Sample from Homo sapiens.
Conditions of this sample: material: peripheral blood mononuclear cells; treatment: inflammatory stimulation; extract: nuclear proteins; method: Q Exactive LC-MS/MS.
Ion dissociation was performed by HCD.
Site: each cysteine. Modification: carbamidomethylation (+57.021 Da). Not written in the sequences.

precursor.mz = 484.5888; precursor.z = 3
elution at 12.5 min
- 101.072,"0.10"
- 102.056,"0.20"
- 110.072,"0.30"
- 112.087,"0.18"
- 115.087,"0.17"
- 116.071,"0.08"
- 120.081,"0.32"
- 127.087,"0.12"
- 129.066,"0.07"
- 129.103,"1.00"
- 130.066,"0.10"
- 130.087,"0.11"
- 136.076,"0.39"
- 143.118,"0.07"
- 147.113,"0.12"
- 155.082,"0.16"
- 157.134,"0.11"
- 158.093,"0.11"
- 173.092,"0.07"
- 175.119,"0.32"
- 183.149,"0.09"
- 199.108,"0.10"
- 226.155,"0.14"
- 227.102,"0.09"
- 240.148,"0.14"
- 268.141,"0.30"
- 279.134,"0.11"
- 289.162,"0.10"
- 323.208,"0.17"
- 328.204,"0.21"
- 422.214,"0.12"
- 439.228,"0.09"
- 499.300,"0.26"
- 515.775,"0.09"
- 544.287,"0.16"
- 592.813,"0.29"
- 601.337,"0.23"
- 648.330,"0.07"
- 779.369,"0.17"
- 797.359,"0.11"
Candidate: (-17.03)-QRPGPYDRPIGGR
Confidence: 99%
Modified residues: cyclisation to pyroglutamate on the N-terminus
Calculated monoisotopic mass: 1450.7429 Da
Explained intensity: 40%
Source protein: Heterogeneous nuclear ribonucleoprotein H3 (HNRNPH3, P31942)
Location: 109-121
Organism: Homo sapiens
Marked peaks:
136.076: Imm-Y
175.119: y1
268.141: b2
592.813: y11^2+
499.300: y5
328.204: y6^2+
112.087: Imm-R-NH3
544.287: y10^2+
240.148: a2
422.214: b4
158.093: y1-NH3
797.359: b7
101.072: Imm-Q
289.162: y3
515.775: y9^2+